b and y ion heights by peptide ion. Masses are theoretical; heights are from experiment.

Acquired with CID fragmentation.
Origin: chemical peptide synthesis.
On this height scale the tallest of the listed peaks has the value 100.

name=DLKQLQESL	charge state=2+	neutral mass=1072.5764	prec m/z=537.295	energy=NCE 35
219.1339 [28][y2] 229.1183 [15][b2] 243.1396 [1][b4++] 348.1765 [33][y3] 357.2133 [11][b3]
363.7109 [1][b6++] 423.2400 [2][y7++] 428.2322 [15][b7++] 471.7482 [100][b8++] 476.2351 [63][y4]
479.7820 [3][y8++] 485.2718 [8][b4] 589.3192 [8][y5] 598.3559 [60][b5] 717.3777 [32][y6]
726.4145 [80][b6] 845.4727 [47][y7] 855.4570 [57][b7] 942.4891 [26][b8]

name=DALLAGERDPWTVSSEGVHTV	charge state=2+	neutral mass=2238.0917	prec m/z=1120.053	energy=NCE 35
356.1928 [6][y3] 413.2395 [1][b4] 455.2613 [1][y4] 484.2766 [1][b5] 508.2564 [1][y10++]
512.2827 [7][y5] 541.2980 [1][b6] 601.2960 [1][y11++] 641.3253 [3][y6] 649.8224 [1][y12++]
663.3279 [1][b12++] 670.3406 [2][b7] 707.3359 [1][y13++] 712.8621 [2][b13++] 728.3574 [5][y7]
756.3781 [1][b14++] 785.3864 [2][y14++] 815.3893 [24][y8] 826.4418 [15][b8] 849.9077 [1][y15++]
864.4154 [1][b16++] 878.4185 [4][y16++] 892.9261 [2][b17++] 913.9370 [3][y17++] 914.4578 [8][y9]
941.4687 [100][b9] 942.4603 [30][b18++] 970.4791 [3][y18++] 1010.9898 [55][b19++] 1015.5055 [11][y10]
1027.0211 [4][y19++] 1038.5215 [12][b10] 1061.5137 [52][b20++] 1062.5397 [40][y20++] 1201.5848 [2][y11]
1224.6007 [16][b11] 1298.6376 [51][y12] 1325.6484 [8][b12] 1413.6644 [4][y13] 1424.7168 [41][b13]
1511.7489 [10][b14] 1569.7656 [4][y14] 1598.7809 [5][b15] 1698.8082 [1][y15] 1727.8235 [19][b16]
1755.8297 [4][y16] 1784.8450 [5][b17] 1826.8668 [2][y17] 1883.9133 [41][b18] 1939.9508 [1][y18]

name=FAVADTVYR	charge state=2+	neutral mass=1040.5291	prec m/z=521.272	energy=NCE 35
175.1190 [3][y1] 219.1128 [63][b2] 318.1812 [35][b3] 327.1663 [1][y5++] 338.1823 [14][y2]
389.2183 [18][b4] 412.2191 [25][y7++] 437.2507 [9][y3] 447.7376 [2][y8++] 504.2453 [11][b5]
538.2984 [17][y4] 605.2930 [4][b6] 653.3253 [53][y5] 704.3614 [5][b7] 724.3624 [100][y6]
823.4308 [99][y7] 867.4247 [2][b8] 894.4680 [5][y8]

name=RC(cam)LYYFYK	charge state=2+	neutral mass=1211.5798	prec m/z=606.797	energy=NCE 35
297.1469 [1][b4++] 310.1761 [23][y2] 317.1390 [1][b2] 378.6785 [2][b5++] 392.1892 [1][y5++]
430.2231 [3][b3] 452.2127 [3][b6++] 457.2445 [15][y3] 533.7444 [3][b7++] 593.2864 [14][b4]
620.3079 [6][y4] 756.3497 [43][b5] 783.3712 [4][y5] 896.4553 [2][y6] 903.4182 [100][b6]
1056.4860 [4][y7] 1066.4814 [61][b7]

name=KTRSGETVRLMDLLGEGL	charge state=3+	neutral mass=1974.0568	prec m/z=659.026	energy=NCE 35
189.1234 [2][y2] 230.1499 [1][b2] 237.1452 [1][b4++] 318.1660 [1][y3] 330.1772 [1][b6++]
375.1874 [5][y4] 386.2510 [1][b3] 430.2352 [1][b8++] 473.2831 [1][b4] 488.2715 [4][y5]
530.3045 [3][b5] 558.8077 [2][y10++] 564.8278 [4][b10++] 601.3555 [3][y6] 608.3419 [2][y11++]
630.3481 [14][b11++] 659.3471 [1][b6] 687.8616 [14][b12++] 716.3825 [2][y7] 723.3871 [1][y13++]
744.4036 [26][b13++] 760.3948 [1][b7] 795.4138 [1][y15++] 800.9456 [100][b14++] 829.4564 [29][b15++]
847.4230 [1][y8] 859.4632 [3][b8] 873.4644 [2][y16++] 893.9777 [91][b16++] 922.4883 [49][b17++]
960.5070 [1][y9] 1015.5643 [1][b9] 1116.6082 [1][y10] 1128.6484 [1][b10] 1215.6765 [1][y11]
1259.6888 [1][b11] 1316.7242 [1][y12]

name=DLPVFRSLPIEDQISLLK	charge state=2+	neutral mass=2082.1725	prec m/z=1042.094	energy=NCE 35
326.1711 [1][b3] 373.2809 [4][y3] 425.2395 [4][b4] 460.3130 [10][y4] 513.2925 [2][b9++]
572.3079 [1][b5] 573.3970 [3][y5] 578.3346 [4][y10++] 634.3559 [2][b11++] 634.8766 [2][y11++]
678.3926 [2][y12++] 691.8694 [1][b12++] 701.4556 [24][y6] 728.4090 [9][b6] 755.8986 [5][b13++]
756.4432 [7][y13++] 815.4410 [8][b7] 816.4825 [21][y7] 829.9774 [5][y14++] 855.9567 [15][b15++]
879.5117 [3][y15++] 912.4987 [13][b16++] 928.5251 [100][b8] 945.5251 [10][y8] 1025.5779 [17][b9]
1058.6093 [1][y9] 1138.6619 [14][b10] 1155.6620 [36][y10] 1267.7045 [29][b11] 1268.7460 [21][y11]
1355.7781 [11][y12] 1382.7314 [47][b12] 1510.7900 [9][b13] 1511.8792 [8][y13] 1623.8740 [14][b14]
1658.9476 [2][y14] 1710.9061 [6][b15] 1758.0160 [1][y15] 1823.9902 [13][b16] 1855.0687 [2][y16]
1937.0742 [8][b17]

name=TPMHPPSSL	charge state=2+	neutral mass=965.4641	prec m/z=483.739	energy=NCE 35
199.1077 [8][b2] 219.1339 [16][y2] 234.1072 [1][b4++] 306.1660 [2][y3] 319.1689 [1][y6++]
330.1482 [4][b3] 331.1600 [1][b6++] 374.6760 [7][b7++] 384.6891 [4][y7++] 403.2187 [8][y4]
418.1920 [25][b8++] 433.2155 [100][y8++] 467.2071 [73][b4] 500.2715 [91][y5] 564.2599 [4][b5]
637.3304 [15][y6] 661.3126 [4][b6] 748.3447 [16][b7] 768.3709 [30][y7] 835.3767 [22][b8]
865.4236 [8][y8]

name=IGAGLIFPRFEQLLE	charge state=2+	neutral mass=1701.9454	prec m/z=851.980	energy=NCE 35
261.1445 [1][y2] 299.1714 [4][b4] 374.2286 [1][y3] 412.2554 [12][b5] 467.7533 [1][y7++]
502.2871 [1][y4] 516.2797 [1][y8++] 525.3395 [14][b6] 601.3400 [3][b11++] 631.3297 [2][y5]
646.3559 [2][y10++] 665.3693 [47][b12++] 672.4079 [13][b7] 721.9114 [100][b13++] 731.4086 [1][y12++]
766.9272 [3][y13++] 769.4607 [10][b8] 778.3981 [37][y6] 778.4534 [37][b14++] 925.5618 [2][b9]
934.4993 [2][y7] 1031.5520 [46][y8] 1072.6302 [4][b10] 1178.6205 [45][y9] 1201.6729 [7][b11]
1291.7045 [19][y10] 1329.7313 [7][b12] 1404.7886 [1][y11] 1442.8154 [5][b13] 1555.8995 [1][b14]

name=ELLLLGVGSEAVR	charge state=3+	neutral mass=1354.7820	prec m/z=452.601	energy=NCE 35
173.1159 [1][y3++] 175.1190 [2][y1] 243.1339 [3][b2] 274.1874 [1][y2] 281.1532 [1][y5++]
309.6639 [2][y6++] 345.2245 [1][y3] 356.2180 [2][b3] 359.1981 [4][y7++] 387.7089 [100][y8++]
444.2509 [54][y9++] 469.3021 [1][b4] 474.2671 [1][y4] 500.7929 [16][y10++] 557.3350 [12][y11++]
561.2991 [1][y5] 582.3861 [3][b5] 613.8770 [1][y12++] 618.3206 [6][y6] 639.4076 [3][b6]
717.3890 [1][y7] 738.4760 [1][b7] 774.4105 [1][y8] 795.4974 [1][b8]